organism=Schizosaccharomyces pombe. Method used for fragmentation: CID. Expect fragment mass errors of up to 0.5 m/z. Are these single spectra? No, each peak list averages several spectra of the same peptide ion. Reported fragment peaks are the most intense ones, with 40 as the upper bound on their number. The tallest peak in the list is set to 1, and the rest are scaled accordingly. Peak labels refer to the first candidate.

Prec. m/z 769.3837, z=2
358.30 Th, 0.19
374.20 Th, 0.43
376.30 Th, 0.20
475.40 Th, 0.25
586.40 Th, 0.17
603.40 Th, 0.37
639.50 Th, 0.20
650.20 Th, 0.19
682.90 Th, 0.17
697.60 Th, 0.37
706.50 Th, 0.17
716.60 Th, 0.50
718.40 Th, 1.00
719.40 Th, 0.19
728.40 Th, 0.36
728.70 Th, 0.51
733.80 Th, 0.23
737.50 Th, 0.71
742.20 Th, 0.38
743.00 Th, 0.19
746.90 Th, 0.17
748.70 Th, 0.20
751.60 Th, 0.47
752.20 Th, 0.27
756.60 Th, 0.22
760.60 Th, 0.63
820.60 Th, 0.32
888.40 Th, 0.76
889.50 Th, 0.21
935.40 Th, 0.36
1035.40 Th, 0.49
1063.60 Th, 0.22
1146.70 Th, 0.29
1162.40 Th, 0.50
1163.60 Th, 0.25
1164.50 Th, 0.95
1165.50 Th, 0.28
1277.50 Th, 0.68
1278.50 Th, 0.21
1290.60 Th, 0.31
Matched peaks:
y(3) 376.30
y(4) 475.40
y(5) 603.40
y(6) 718.40
y(8) 888.40
y(9) 1035.40
y(10) 1164.50
y(11) 1277.50
y(11)(2+) 639.50
b(3) 374.20
b(5) 650.20
b(7) 820.60
b(8) 935.40
b(9) 1063.60
b(10) 1162.40
b(11) 1290.60
y(3)-18 358.30
y(5)-17 586.40
p-18(2+) 760.60
y(6) 13C 719.40
y(8) 13C 889.50
b(10) 13C 1163.60
y(10) 13C 1165.50
y(11) 13C 1278.50
Top candidate: M(+15.99)IIEM(+15.99)GIDQVQTK (confidence 99%)
Calculated monoisotopic mass: 1536.7528 Da | Matched intensity: 64% | Protein: Transcription initiation factor TFIID subunit 2 (taf2, P87121) | Location: 555-567